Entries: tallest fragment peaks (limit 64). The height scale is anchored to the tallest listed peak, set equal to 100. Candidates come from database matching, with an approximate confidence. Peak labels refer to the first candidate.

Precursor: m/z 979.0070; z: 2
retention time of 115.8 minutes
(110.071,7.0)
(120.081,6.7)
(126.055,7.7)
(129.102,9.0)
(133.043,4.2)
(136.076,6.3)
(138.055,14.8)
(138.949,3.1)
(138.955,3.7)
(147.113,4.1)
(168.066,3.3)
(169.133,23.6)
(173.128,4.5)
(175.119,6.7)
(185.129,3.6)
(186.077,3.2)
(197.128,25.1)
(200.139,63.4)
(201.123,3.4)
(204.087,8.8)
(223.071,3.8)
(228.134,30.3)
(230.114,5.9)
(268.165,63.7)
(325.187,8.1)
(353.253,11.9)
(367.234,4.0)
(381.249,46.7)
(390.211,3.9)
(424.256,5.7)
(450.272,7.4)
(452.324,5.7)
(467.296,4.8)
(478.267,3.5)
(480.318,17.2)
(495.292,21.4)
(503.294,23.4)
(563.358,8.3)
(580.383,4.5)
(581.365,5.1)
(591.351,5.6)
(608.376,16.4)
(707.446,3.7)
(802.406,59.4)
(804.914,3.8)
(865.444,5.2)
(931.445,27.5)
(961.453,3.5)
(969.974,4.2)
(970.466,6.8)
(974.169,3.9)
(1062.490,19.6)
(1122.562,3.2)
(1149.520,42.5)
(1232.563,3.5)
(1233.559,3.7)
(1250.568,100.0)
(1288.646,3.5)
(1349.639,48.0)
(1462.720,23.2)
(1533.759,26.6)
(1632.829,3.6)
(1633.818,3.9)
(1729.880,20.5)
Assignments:
175.12 → y1 +R
390.21 → y4 +SGA
503.29 → y5 +L
802.41 → y8 +PSD
931.45 → y9 +E
1062.49 → y10 +M
1149.52 → y11 +S
1250.57 → y12 +T
1349.64 → y13 +V
1462.72 → y14 +L
1533.76 → y15 +A
1632.83 → y16 +V
1729.88 → y17 +P
865.44 → y17++
228.13 → b2 +(cam)-GL
325.19 → b3 +P
424.26 → b4 +V
495.29 → b5 +A
608.38 → b6 +L
707.45 → b7 +V
1232.56 → y12-H2O
200.14 → a2
467.30 → a5
580.38 → a6
169.13 → int. PV-CO
173.13 → int. VT-CO
185.13 → int. AL
197.13 → int. PV
201.12 → int. VT
268.17 → int. PVA
381.25 → int. LPVA
480.32 → int. PVALV
581.37 → int. PVALVT
1233.56 → y12-H2O isotope
Assignment: (cam)-GLPVALVTSMEPSDLSGAR [0.50]
Measured neutral mass: 1955.999 Da

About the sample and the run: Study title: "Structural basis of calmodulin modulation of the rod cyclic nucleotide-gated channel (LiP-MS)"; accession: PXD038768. Organism of origin: Bos taurus. Rod outer segments in LiP buffer, calmodulin titration, 5 min proteinase K or water, boiled, deoxycholate, TCEP/iodoacetamide, trypsin/Lys-C, C18 cleanup; Easy-nLC 1200 C18 120 min gradient, Orbitrap Exploris 480, 41-window DIA; pooled DDA for library. Sample conditions: material: rod outer segment membranes. The digest was prepared with trypsin. Spectra were acquired by HCD fragmentation; the instrument was Orbitrap Exploris 480.